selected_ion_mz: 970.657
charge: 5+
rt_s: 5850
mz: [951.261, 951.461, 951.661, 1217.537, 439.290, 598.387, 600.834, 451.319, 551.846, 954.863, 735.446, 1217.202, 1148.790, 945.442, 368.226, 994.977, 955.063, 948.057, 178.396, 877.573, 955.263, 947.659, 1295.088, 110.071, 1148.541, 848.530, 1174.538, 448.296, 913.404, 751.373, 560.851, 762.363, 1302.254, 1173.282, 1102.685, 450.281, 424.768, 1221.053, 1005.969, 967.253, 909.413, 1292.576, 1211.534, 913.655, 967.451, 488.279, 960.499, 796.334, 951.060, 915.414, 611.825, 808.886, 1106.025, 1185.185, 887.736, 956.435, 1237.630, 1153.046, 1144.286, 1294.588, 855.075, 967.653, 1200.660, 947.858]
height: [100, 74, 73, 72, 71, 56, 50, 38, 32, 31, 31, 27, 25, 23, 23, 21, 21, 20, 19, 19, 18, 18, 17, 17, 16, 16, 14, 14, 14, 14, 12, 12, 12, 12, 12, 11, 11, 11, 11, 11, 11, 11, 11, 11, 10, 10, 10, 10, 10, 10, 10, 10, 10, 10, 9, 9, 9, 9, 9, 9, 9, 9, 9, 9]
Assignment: YSRAK(tmtpro)SPQPPVEEEDEHFDDTVVC(cam)LDTYNC(cam)DLHFK(tmtpro)
Conf.: good, 90%
Mods: a TMTpro tag on K5, carbamidomethylation on C24, carbamidomethylation on C30 and a TMTpro tag on K35; Molecular formula: C200[13C]14H320N50[15N]4O70S2; Matched intensity: 22%; Bonds covered: 9 of 34; From protein: Heterogeneous nuclear ribonucleoprotein U (HNRNPU, Q00839); Species: Homo sapiens; Precursor neutral mass: 4848.249 Da; Residues whose order the peaks leave open: Y1-V22, C24-L25, T27-Y28, N29-D31
Peak annotations: [(110.071, "immonium H"), (368.226, "y3^2"), (424.768, "y4^2"), (451.319, "y1"), (598.387, "y2"), (735.446, "y3"), (751.373, "y9^2"), (808.886, "y10^2"), (848.530, "y4"), (945.442, "y12^2"), (967.253, "p-NH3^5"), (967.451, "p-NH3^5 M+1"), (967.653, "p-NH3^5 M+2"), (994.977, "y13^2"), (1237.630, "y7")]

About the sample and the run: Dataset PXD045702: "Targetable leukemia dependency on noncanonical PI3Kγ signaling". This one is from Homo sapiens. The digest was prepared with trypsin. MS/MS on Orbitrap Fusion Lumos, fragmentation by HCD.